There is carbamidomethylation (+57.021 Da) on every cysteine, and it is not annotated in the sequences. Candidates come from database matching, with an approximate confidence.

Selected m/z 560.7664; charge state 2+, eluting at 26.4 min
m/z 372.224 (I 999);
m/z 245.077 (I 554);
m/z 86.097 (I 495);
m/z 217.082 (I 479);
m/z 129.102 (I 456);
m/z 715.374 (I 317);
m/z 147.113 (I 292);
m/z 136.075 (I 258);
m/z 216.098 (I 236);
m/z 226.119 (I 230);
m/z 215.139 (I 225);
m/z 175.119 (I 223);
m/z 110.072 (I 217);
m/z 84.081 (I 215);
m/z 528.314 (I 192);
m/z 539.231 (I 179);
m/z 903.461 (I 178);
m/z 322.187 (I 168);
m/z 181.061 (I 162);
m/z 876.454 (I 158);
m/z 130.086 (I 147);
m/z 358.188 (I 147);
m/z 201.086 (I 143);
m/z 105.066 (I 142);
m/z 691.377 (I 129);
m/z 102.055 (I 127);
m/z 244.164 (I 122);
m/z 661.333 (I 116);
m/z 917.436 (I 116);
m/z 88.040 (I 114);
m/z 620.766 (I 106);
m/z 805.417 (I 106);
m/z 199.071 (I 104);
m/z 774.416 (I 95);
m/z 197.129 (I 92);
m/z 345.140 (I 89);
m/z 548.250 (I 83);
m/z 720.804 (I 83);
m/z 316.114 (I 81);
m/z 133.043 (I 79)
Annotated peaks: y1 +K at 147.113, y3 +PQ at 372.224, y5 +GV at 528.314, y6 +Y at 691.377, y7 +N at 805.417, y8 +A at 876.454, b2 +DE at 245.077, b3 +A at 316.114, y1-H2O at 129.102, y1-NH3 at 130.086, a1 at 88.040, a2 at 217.082, int VP at 197.129, int EA at 201.086, int PQ at 226.119, immonium K-NH3 at 84.081, immonium E at 102.055, immonium Y at 136.075
Leading candidate: DEANYGVPQK [confident]
PTMs: none
Formula: C48H73N13O18
Theoretical neutral mass: 1119.5197 Da
Error: -1.3 ppm
Share of listed intensity explained: 56%
Cleavages seen: 6 of 9
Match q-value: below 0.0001
From protein: Small ribosomal subunit protein RACK1 (100117752, A0A7M7QRJ8)
Protein positions: 48-57
Species: Nasonia vitripennis
Residues the ladder does not order: D1-E2, G6-V7, P8-Q9

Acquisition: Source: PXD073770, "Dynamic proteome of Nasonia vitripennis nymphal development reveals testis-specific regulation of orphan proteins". The sample derives from Nasonia vitripennis. Digestion: trypsin. The peptides were measured on Q Exactive HF.